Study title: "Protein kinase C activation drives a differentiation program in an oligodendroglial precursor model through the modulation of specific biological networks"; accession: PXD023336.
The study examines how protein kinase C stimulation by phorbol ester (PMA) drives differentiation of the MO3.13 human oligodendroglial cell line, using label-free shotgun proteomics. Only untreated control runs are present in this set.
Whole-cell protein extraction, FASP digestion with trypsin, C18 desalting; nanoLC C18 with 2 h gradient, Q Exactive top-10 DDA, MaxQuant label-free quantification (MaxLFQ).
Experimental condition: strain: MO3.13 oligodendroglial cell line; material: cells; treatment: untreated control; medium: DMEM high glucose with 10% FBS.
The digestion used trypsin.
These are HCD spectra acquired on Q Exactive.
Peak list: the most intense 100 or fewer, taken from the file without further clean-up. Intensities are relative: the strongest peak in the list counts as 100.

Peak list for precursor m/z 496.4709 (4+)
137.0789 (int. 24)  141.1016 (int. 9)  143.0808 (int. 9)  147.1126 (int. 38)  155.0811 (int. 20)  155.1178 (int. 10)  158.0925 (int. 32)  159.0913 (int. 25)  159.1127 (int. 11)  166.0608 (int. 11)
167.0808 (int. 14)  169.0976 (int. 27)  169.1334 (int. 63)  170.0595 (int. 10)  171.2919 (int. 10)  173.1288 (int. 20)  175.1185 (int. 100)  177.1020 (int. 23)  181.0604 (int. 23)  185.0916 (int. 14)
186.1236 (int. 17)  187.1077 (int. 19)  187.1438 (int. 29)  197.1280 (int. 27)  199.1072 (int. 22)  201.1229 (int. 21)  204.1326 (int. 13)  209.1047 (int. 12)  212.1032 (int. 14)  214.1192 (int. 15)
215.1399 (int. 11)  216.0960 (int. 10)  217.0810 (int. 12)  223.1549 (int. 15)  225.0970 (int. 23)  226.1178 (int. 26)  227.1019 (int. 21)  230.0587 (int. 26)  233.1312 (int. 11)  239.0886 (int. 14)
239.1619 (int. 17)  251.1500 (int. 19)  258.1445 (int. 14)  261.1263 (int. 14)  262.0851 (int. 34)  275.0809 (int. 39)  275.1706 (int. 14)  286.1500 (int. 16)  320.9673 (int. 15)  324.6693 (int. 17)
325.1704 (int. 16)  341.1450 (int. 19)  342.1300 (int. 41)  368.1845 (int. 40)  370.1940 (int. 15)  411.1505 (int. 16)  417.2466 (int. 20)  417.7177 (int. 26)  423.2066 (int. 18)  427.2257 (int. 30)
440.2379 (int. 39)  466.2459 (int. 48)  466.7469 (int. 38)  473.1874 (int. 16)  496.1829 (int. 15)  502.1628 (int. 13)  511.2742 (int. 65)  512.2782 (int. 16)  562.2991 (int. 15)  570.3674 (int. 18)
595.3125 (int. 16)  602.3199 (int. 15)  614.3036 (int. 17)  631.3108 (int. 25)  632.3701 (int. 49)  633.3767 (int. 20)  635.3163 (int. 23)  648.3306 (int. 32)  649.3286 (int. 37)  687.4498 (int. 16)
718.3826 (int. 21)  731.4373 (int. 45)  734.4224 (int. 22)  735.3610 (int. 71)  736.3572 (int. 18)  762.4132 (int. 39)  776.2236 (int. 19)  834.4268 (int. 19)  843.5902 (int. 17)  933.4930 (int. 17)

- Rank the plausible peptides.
  1) C(cam)NPEDC(cam)LYPVSHAHQR - 99%

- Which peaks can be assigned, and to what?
  y1-NH3 at 158.0925, y1 at 175.1185, b2 at 275.0809, y2-NH3 at 286.1500, y5 2+ at 324.6693, internal NPE at 341.1450, internal PED at 342.1300, y6 2+ at 368.1845, y7 2+ at 417.7177, y3-NH3 at 423.2066, y3 at 440.2379, y8 2+ at 466.2459, y8 2+ isotope at 466.7469, internal PEDC(cam) at 502.1628, y4 at 511.2742, y4 isotope at 512.2782, y10-H2O 2+ at 595.3125, y5-NH3 at 631.3108, y5 at 648.3306, y6 at 735.3610, b6 at 776.2236, y7 at 834.4268

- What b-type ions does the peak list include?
  b2 and b6.

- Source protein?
  Collagen alpha-1(XIX) chain (COL19A1, Q14993), residues 1123 to 1138.

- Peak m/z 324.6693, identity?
  For m/z 324.6693, the assignment is y5 2+: the last 5 residues (HAHQR), charge 2+.